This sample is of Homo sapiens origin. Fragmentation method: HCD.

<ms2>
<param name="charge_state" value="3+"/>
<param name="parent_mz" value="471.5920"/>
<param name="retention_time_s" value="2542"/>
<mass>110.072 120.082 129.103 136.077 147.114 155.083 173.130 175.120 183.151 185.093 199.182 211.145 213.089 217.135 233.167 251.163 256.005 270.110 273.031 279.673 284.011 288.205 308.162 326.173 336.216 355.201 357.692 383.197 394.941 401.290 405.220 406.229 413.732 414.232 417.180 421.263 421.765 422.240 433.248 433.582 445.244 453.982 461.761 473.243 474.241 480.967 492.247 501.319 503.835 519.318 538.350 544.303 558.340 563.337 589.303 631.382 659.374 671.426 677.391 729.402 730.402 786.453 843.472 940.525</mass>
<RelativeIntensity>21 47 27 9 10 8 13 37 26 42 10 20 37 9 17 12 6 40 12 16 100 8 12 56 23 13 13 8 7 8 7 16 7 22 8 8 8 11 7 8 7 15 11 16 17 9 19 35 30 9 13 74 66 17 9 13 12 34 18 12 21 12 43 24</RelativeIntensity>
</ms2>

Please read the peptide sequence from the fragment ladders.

The precursor at m/z 471.5920, charge 3+, has a neutral mass of 1411.754 Da.

y ions: C-terminus first, starting mass water plus a proton (19.018):
y1 175.120: +156.102 = R
y ion 501.319: +326.199 = a gap, not read here
y ion 558.340: +57.021 = G
y ion 671.426: +113.086 = L/I
y ion 786.453: +115.027 = D
y ion 843.472: +57.019 = G
y ion 940.525: +97.053 = P
From the last y ion to the whole peptide (MH+): 472.24 = a gap, not read here

From the N-terminus, the b series, with one proton (1.007) as its origin:
b2 213.089: +212.082 = tentatively D + P, order unknown
b3 326.173: +113.084 = L/I
b4 473.243: +147.070 = F

Together the steps give <212.082>LFPGDLG<326.199>R, with each open stretch written as its mass. Any L could be I.

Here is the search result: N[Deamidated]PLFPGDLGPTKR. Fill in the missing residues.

212.082: N[Deamidated]P, 212.080 by calculation
326.199: PTK, 326.195 by calculation
Peptide mass: 1411.746 Da (calculated).

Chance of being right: 99%
Fragment matches: imm. F (120.082); internal PG (155.083); y1 (175.120); internal PL-CO (183.151); a2 (185.093); internal PL (211.145); b2 (213.089); y4^2+ (251.163); internal PGD (270.110); y5^2+ (279.673); b3-H2O (308.162); b3 (326.173); y6^2+ (336.216); internal PGDL (383.197); internal FPGD (417.180); y8^2+ (422.240); y12^3+ (433.248); y12^3+ 13C (433.582); a4 (445.244); y9-H2O^2+ (461.761); b4 (473.243); y4 (501.319); y10^2+ (544.303); y5 (558.340); y6 (671.426); y7 (786.453); y8 (843.472); y9 (940.525)